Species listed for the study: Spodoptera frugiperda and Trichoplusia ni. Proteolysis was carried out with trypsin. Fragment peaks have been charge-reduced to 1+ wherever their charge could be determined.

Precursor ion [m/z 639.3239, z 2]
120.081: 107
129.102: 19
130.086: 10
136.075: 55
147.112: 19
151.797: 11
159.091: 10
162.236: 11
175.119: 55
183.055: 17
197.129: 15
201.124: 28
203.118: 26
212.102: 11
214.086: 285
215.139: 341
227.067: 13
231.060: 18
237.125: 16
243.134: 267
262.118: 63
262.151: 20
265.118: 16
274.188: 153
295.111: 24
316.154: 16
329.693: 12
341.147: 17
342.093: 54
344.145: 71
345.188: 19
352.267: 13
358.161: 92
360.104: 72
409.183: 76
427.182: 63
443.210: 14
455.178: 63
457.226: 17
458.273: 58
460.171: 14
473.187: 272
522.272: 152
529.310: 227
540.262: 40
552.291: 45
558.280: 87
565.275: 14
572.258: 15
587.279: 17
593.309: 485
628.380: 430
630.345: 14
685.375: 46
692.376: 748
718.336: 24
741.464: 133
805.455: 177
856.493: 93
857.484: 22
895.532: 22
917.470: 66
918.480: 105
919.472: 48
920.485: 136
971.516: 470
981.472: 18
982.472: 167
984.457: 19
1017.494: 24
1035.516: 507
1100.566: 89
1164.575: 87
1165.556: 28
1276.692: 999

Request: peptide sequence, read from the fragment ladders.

The precursor has m/z 639.3239 and charge 2+, which gives a neutral mass of 1276.633 Da.

y series, read from the C-terminus, beginning at water plus a proton (19.018):
y1 175.119: +156.101 = R
y2 262.151: +87.032 = S
y3 409.183: +147.032 = M(+15.99)
y4 522.272: +113.089 = L/I
y5 593.309: +71.037 = A
y6 692.376: +99.067 = V
y7 805.455: +113.079 = L/I
y8 920.485: +115.030 = D
y9 1035.516: +115.031 = D
From the last y ion to the whole peptide (MH+): 242.12 = a mass that would fit E + L/I, or K + N

b ladder from the N-terminus, baseline proton = 1.007:
b2 243.134: +242.127 = a mass that would fit E + L/I, or K + N
b3 358.161: +115.027 = D
b4 473.187: +115.026 = D

Putting the steps together: <242.127>DDLVALM[+15.9949]SR. This is not a full sequence. Any L could be I.

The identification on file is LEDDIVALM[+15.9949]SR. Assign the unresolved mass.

LE accounts for the 242.127 gap (calc. 242.127).
Its calculated mass is 1276.633 Da, and the precursor gives 1276.633.

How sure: 0.99
Ions assigned:
- 175.119: y1
- 262.151: y2
- 409.183: y3
- 522.272: y4
- 593.309: y5
- 692.376: y6
- 805.455: y7
- 920.485: y8
- 1035.516: y9
- 243.134: b2
- 358.161: b3
- 473.187: b4
- 345.188: y3-CH4SO
- 458.273: y4-CH4SO
- 529.310: y5-CH4SO
- 628.380: y6-CH4SO
- 741.464: y7-CH4SO
- 856.493: y8-CH4SO
- 971.516: y9-CH4SO
- 1017.494: y9-H2O
- 455.178: b4-H2O
- 215.139: a2
- 231.060: internal DD
- 342.093: internal EDD-H2O
- 344.145: internal DDI
- 360.104: internal EDD
- 443.210: internal DDIV